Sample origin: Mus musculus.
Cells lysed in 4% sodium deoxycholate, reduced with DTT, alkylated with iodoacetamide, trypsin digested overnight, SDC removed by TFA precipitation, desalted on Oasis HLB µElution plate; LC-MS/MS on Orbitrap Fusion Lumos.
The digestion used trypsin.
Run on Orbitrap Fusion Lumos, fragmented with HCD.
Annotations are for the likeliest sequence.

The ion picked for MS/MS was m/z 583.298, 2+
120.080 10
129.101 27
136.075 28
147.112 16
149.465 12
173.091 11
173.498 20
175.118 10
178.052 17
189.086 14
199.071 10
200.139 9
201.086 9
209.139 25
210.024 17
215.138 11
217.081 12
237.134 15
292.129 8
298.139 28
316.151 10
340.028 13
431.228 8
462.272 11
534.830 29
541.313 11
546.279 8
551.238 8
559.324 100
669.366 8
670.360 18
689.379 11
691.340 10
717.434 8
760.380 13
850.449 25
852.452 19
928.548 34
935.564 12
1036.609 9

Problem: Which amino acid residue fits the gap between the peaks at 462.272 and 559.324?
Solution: Between the peaks lies a gap of 97.052, matching proline (P), for which the residue mass is 97.053.

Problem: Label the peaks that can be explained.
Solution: 147.112: y1 +K, 462.272: y4 +PAF, 559.324: y5 +P, 850.449: y7 +YQ, 217.081: b2 +DT, 316.151: b3 +V, 129.101: y1-H2O, 670.360: y6-NH3, 199.071: b2-H2O, 298.139: b3-H2O, 189.086: a2, 292.129: YQ internal, 120.080: imm(F), 136.075: imm(Y)

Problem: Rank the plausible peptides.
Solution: DTVYQPPAFK
Est. probability: 99%